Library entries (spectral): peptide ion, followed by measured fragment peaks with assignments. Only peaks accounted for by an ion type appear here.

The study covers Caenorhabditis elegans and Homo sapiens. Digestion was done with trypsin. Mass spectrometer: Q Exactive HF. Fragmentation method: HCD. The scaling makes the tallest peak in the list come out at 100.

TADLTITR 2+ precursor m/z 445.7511
(74.061,41) a(1)
(86.097,100) immonium L/I
(145.097,83) a(2)
(173.092,36) b(2)
(175.119,22) y(1)
(288.119,18) b(3)
(490.299,22) y(4)
(603.384,18) y(5)
(718.411,37) y(6)
How sure: almost certain, 98%

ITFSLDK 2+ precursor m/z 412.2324
(74.061,2) immonium T
(84.081,7) immonium K-17
(86.097,100) immonium L/I
(120.081,12) immonium F
(129.102,9) y(1)-18
(130.087,6) y(1)-17
(147.113,13) y(1)
(187.144,19) a(2)
(197.129,3) b(2)-18
(201.124,5) internal-SL
(207.113,2) internal-FS-28
(215.139,8) b(2)
(221.128,7) internal-TF-28
(235.108,5) internal-FS
(244.130,3) y(2)-18
(249.124,6) internal-TF
(262.140,18) y(2)
(316.151,3) internal-SLD
(318.146,4) internal-TFS-18
(336.155,4) internal-TFS
(375.224,7) y(3)
(462.256,10) y(4)
(609.327,11) y(5)
(710.373,10) y(6)
How sure: almost certain, 99%

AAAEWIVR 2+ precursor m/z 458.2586
(72.081,40) immonium V
(84.045,7) immonium E-18
(86.097,100) immonium L/I
(102.055,10) immonium E
(115.087,24) a(2)
(143.082,29) b(2)
(158.092,6) y(1)-17
(159.092,7) immonium W
(173.092,13) internal-AE-28
(175.119,33) y(1)
(201.087,13) internal-AE
(214.118,6) b(3)
(274.187,5) y(2)
(387.271,7) y(3)
(573.353,16) y(4)
(702.394,8) y(5)
(773.430,12) y(6)
How sure: almost certain, 99%

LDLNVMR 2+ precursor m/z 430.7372
(72.081,22) immonium V
(86.097,100) immonium L/I
(104.053,5) immonium M
(175.119,15) y(1)
(201.123,20) a(2)
(228.134,5) internal-LN
(229.118,11) b(2)
(289.133,4) y(2)-17
(306.159,5) y(2)
(405.229,5) y(3)
(519.272,13) y(4)
(632.356,16) y(5)
(747.384,14) y(6)
How sure: almost certain, 99%

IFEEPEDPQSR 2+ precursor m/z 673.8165
(102.056,8) immonium E
(120.081,44) immonium F
(175.119,16) y(1)
(226.118,4) internal-PQ
(227.102,5) internal-EP
(233.165,67) a(2)
(241.081,5) internal-EE-18
(249.123,9) internal-FE-28
(259.092,7) internal-EE
(261.160,43) b(2)
(262.151,5) y(2)
(277.118,19) internal-FE
(342.129,8) internal-PED
(390.202,14) b(3)
(406.159,7) internal-FEE
(414.696,23) y(7)(2+)
(470.234,5) y(4)-17
(487.263,100) y(4)
(602.288,11) y(5)
(731.333,5) y(6)
(828.386,68) y(7)
(939.416,4) b(8)-18
(957.427,13) b(8)
(1068.461,5) b(9)-17
(1086.473,22) y(9)
(1233.535,4) y(10)
How sure: almost certain, 99%